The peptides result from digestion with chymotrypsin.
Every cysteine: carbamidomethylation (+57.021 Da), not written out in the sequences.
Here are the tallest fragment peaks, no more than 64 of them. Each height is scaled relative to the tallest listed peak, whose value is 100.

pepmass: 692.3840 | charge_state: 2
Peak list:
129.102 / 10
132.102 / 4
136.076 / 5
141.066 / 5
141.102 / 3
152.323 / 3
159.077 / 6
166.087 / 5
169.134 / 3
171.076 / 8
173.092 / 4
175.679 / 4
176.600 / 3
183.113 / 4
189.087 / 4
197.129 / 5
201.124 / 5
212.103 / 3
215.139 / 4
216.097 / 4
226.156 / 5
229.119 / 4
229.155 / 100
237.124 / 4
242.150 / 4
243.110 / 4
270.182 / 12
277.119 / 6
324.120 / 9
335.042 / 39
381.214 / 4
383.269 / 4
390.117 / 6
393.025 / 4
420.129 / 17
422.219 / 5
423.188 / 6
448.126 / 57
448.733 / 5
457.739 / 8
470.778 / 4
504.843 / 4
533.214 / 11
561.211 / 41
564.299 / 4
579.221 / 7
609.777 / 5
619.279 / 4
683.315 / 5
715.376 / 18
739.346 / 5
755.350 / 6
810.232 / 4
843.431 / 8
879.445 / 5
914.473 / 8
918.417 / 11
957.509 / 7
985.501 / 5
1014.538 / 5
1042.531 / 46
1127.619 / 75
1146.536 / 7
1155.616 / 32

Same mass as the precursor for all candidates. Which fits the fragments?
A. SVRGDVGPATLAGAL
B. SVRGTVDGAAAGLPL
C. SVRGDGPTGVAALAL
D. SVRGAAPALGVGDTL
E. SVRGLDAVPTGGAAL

Candidate B: SVRGTVDGAAAGLPL. The b and y ion matches total 1 for A, 10 for B, 1 for C, 1 for D and 1 for E.

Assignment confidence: 99%
Assigned peaks: 132.102: y1 +L, 229.155: y2 +P, 715.376: b7, 843.431: b9 +GA, 422.219: b9++, 914.473: b10 +A, 457.739: b10++, 985.501: b11 +A, 1042.531: b12 +G, 1155.616: b13 +L, 448.733: b10-H2O++, 957.509: a11, 1014.538: a12, 1127.619: a13, 242.150: int. AGL